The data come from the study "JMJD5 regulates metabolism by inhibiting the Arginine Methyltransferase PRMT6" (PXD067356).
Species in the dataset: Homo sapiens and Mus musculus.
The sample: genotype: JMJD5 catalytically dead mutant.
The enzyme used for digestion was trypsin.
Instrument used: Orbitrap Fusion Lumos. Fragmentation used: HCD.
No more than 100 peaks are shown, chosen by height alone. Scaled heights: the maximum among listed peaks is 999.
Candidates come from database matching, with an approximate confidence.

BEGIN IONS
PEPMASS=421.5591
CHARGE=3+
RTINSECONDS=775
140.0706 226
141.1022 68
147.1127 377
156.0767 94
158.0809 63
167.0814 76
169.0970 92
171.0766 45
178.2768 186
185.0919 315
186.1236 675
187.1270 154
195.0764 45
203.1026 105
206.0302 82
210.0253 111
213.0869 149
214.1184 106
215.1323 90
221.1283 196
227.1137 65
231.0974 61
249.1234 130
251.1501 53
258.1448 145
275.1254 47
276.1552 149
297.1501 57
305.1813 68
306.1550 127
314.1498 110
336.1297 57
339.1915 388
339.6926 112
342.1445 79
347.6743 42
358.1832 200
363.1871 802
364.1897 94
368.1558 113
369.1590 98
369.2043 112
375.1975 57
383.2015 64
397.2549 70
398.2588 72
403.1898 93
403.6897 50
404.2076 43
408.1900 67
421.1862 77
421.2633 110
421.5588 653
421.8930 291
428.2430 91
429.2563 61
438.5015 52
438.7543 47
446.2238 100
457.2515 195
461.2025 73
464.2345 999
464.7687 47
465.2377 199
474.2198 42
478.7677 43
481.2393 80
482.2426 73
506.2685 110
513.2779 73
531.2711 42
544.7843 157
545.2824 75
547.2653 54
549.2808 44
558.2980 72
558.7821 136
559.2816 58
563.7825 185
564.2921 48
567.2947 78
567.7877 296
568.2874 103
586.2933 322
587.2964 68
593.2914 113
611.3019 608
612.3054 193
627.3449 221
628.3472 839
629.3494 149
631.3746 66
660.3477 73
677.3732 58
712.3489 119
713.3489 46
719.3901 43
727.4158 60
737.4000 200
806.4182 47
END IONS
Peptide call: SRNVEIRTC[Carbamidomethyl]K [99%]
Mods: carbamidomethylation on C9
Calculated monoisotopic mass: 1261.6561 Da
Mass error: -0.5 ppm
Bond coverage: 7 of 9
Observed mass: 1261.655 Da
Stretches of unproven order: S1-N3
Interpreted peaks: {"147.11": "y1", "227.11": "b2-NH3", "339.19": "y5^2+", "339.69": "y5^2+ isotope", "358.18": "b3", "408.19": "y3", "421.56": "precursor^3+", "421.89": "precursor^3+ isotope", "428.24": "b7^2+", "429.26": "a4", "457.25": "b4", "478.77": "b8^2+", "547.27": "y4-NH3", "558.30": "a5", "558.78": "b9^2+", "559.28": "b9^2+ isotope", "564.29": "y4", "586.29": "b5", "587.30": "b5 isotope", "660.35": "y5-NH3", "677.37": "y5", "806.42": "y6"}
Looks chimeric with: ETFTSEK (2+), giving b2 231.10, y2 276.16, y3 363.19, y4 464.23, y5 611.30, y6 712.35